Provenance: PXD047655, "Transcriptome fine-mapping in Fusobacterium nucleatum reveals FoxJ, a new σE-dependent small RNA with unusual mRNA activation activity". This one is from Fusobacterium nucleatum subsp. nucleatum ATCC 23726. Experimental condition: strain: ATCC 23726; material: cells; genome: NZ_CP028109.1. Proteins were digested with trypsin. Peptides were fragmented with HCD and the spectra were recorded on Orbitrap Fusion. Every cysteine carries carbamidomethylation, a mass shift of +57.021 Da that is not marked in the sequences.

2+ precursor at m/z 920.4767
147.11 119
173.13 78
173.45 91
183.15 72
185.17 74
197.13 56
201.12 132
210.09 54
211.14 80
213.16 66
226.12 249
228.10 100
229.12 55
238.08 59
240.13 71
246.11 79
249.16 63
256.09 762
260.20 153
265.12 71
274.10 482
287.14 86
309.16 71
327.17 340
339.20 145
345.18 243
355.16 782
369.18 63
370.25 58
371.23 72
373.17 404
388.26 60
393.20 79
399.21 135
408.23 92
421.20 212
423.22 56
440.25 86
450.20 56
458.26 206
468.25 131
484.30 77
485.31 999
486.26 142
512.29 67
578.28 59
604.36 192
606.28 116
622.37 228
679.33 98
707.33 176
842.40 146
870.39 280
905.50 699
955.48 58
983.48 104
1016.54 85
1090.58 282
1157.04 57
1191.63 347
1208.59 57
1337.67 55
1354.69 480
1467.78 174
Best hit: N(+0.98)GTVIYTGQPWHPQLK, 98%
Mods: deamidation on N1; Chemical formula: C85H126N22O24; Monoisotopic mass: 1838.9315 Da; Precursor error: +4.0 ppm; Explained intensity: 73%; Cleavages seen: 11 of 15; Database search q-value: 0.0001; Precursor neutral mass: 1838.939 Da; Order not shown by the fragments: N1-T3, G8-Q9, P10-W11
Explained peaks:
y1 147.11
y2 260.20
y3 388.26
y4 485.31
y5 622.37
y7 905.50
y9 1090.58
y10 1191.63
y11 1354.69
y12 1467.78
b3 274.10
b4 373.17
b5 486.26
y3-H2O 370.25
y3-NH3 371.23
y8-NH3 1016.54
y11-NH3 1337.67
b3-H2O 256.09
b4-H2O 355.16
b5-H2O 468.25
a3 246.11
a4 345.18
a5 458.26
TV-CO internal 173.13
VI-CO internal 185.17
TV internal 201.12
VI internal 213.16
QP internal 226.12
YT internal 265.12
TGQ internal 287.14
PQL internal 339.20
PWH internal 421.20
YTGQ internal 450.20